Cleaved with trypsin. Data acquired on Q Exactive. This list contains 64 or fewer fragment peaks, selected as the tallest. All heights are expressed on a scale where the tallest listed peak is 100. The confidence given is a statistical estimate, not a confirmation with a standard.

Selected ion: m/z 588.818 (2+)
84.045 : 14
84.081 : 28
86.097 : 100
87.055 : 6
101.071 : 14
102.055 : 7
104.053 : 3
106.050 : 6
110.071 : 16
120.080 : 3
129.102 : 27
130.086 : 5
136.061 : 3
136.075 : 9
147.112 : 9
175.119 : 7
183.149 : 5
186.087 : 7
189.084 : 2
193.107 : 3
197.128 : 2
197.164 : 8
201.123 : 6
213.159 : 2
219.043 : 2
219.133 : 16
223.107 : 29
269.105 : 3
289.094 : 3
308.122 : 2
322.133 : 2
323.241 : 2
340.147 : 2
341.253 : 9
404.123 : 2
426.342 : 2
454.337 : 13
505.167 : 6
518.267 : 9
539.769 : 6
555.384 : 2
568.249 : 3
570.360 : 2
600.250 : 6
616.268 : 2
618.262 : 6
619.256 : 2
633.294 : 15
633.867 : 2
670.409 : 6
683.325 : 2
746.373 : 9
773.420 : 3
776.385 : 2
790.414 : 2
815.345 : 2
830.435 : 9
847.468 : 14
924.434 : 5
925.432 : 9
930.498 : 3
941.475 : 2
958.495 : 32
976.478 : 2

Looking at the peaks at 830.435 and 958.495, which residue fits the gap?
Taking the difference yields 128.060, in agreement with glutamine (Q), residue mass 128.059.

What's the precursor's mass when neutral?
First m/z − 1.00728, then × 2: 1175.621 Da.

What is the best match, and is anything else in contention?
KIVITDCGQLS (0.99)

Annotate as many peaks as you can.
m/z 86.097: immonium L/I
m/z 958.495: b9
m/z 84.081: immonium K-NH3
m/z 219.133: y2
m/z 84.045: immonium Q-NH3
m/z 101.071: immonium Q
m/z 454.337: b4
m/z 830.435: b8
m/z 341.253: b3
m/z 670.409: b6
m/z 106.050: y1
m/z 201.123: y2-H2O
m/z 773.420: b7
m/z 289.094: int CGQ
m/z 930.498: a9
m/z 941.475: b9-NH3
m/z 555.384: b5
m/z 426.342: a4
m/z 404.123: int DCGQ
m/z 323.241: b3-H2O

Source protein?
Peptidyl-prolyl cis-trans isomerase F, mitochondrial (Ppif, P29117, Rattus norvegicus), residues 196 to 206 (shared; other genes: 2).

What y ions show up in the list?
y1 and y2.

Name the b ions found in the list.
b3, b4, b5, b6, b7, b8 and b9.

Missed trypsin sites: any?
Missed sites: 1, after K1.